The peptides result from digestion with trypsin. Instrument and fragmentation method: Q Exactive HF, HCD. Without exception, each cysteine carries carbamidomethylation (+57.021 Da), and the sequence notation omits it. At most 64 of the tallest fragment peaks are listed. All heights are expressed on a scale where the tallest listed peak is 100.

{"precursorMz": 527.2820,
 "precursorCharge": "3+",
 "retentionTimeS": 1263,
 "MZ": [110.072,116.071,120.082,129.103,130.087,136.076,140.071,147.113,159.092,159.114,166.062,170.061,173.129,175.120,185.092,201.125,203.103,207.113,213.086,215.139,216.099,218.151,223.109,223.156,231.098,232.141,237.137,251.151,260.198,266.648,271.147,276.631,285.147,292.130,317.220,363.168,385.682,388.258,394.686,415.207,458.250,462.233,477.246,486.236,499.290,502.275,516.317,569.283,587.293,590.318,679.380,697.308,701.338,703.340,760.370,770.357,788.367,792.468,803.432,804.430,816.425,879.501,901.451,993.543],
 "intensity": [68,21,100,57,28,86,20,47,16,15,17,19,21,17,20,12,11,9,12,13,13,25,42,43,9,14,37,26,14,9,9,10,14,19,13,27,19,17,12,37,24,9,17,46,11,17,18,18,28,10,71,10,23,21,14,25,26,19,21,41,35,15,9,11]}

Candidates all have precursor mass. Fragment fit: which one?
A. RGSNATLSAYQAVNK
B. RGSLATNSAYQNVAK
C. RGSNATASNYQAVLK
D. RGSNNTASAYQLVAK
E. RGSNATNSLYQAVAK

Result: E, RGSNATNSLYQAVAK.

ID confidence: confident, 99%
Peak assignments: y1-18 129.103, y1-17 130.087, imm Y 136.076, y1 147.113, y3^2 159.114, y2-17 201.125, int(TN) 216.099, y2 218.151, b6-18^2 285.147, int(YQ) 292.130, y3 317.220, int(YQA) 363.168, b8-18^2 385.682, y4 388.258, b8^2 394.686, b4 415.207, y5-17 499.290, y5 516.317, b6-18 569.283, b6 587.293, y6 679.380, b7 701.338, a8 760.370, b8-18 770.357, b8 788.367, y7 792.468, y8 879.501, b9 901.451, y9 993.543